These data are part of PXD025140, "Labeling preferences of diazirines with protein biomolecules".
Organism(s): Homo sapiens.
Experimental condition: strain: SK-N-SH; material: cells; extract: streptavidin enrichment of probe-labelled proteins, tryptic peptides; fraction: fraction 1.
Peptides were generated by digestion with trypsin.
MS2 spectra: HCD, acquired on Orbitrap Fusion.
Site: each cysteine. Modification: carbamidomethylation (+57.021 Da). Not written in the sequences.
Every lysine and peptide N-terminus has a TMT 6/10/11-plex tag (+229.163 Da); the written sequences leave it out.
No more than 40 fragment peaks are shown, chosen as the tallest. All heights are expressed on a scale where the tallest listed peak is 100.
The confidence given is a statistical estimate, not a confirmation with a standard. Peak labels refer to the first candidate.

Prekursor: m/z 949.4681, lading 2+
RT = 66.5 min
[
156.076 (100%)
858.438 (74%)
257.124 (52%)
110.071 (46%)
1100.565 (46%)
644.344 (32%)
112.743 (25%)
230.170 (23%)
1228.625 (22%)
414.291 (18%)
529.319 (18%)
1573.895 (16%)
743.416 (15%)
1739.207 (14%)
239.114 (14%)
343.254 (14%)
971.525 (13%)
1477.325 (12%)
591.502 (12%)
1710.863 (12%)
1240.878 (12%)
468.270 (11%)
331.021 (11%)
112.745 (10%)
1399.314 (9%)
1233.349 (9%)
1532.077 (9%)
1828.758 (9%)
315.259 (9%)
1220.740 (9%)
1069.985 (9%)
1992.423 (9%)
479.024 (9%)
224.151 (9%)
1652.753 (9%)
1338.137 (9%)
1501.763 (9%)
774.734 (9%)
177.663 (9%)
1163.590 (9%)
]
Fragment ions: 156.076 (y1 +H), 257.124 (y2 +T), 343.254 (b1 +L), 414.291 (b2 +A), 529.319 (b3 +D), 644.344 (b4 +D), 743.416 (b5 +V), 858.438 (b6 +D), 971.525 (b7 +L), 1100.565 (b8 +E), 1228.625 (b9 +Q), 239.114 (y2-H2O), 315.259 (a1), 110.071 (Imm-H), 230.170 (cleaved tag)
Hits:
1. LADDVDLEQVANETH, 0.99
Mods: only the fixed ones
Monoisotopic mass: 1896.9268 Da
Species: Homo sapiens
Specificity: one end was not made by the enzyme
Stretches of unproven order: V10-E13